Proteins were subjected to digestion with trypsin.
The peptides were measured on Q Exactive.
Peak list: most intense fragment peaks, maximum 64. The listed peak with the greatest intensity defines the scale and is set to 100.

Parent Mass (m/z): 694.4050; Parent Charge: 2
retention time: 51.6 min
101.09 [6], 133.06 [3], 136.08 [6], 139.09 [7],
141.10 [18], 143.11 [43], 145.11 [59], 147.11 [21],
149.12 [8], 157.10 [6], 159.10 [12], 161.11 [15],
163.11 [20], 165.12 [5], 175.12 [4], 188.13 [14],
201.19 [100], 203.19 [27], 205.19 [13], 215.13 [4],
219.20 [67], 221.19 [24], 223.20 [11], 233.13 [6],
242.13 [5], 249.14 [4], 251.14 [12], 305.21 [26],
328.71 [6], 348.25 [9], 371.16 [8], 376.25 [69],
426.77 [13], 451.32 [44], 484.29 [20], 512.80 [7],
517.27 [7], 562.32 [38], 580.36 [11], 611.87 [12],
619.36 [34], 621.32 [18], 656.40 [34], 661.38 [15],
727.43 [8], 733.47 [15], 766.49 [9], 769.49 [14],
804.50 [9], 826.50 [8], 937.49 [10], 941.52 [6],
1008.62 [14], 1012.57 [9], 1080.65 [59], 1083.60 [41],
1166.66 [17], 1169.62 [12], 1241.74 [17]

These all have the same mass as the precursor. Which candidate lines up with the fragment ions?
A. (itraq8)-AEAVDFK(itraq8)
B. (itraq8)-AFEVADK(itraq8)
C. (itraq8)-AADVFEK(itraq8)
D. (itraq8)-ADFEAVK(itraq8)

C

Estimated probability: 99%
Peak identities:
m/z 376.25: b(1)
m/z 451.32: y(1)
m/z 562.32: b(3)
m/z 305.21: whole tag
m/z 661.38: b(4)
m/z 580.36: y(2)
m/z 937.49: b(6)
m/z 348.25: a(1)
m/z 1012.57: y(6)
m/z 826.50: y(4)
m/z 727.43: y(3)
m/z 941.52: y(5)